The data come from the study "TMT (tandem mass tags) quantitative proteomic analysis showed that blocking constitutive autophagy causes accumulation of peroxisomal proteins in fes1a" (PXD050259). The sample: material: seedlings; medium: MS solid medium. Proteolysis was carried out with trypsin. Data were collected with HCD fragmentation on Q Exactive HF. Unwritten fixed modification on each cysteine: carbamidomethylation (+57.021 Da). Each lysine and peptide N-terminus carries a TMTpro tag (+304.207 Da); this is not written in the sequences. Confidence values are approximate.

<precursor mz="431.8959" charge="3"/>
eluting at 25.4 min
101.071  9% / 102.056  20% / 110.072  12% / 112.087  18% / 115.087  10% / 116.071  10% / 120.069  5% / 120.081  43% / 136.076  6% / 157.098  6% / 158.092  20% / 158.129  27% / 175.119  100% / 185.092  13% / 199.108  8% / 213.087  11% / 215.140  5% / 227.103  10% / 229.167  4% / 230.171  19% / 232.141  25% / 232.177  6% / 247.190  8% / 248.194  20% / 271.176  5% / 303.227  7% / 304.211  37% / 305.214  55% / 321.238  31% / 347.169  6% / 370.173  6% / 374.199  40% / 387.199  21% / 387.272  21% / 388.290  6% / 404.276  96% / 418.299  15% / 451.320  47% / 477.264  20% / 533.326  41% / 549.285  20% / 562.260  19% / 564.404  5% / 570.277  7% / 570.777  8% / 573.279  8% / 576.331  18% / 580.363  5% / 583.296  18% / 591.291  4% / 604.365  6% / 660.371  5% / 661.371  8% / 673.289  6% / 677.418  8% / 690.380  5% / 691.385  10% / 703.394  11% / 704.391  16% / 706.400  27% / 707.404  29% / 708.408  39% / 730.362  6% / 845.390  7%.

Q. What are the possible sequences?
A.
- LDAQGGTDGR	99%

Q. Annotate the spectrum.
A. 101.071 = immonium Q; 112.087 = immonium R-NH3; 158.092 = y1-NH3; 175.119 = y1; 232.141 = y2; 305.214 = whole tag; 347.169 = y3; 418.299 = b1; 533.326 = b2; 562.260 = y6; 604.365 = b3; 673.289 = y7-NH3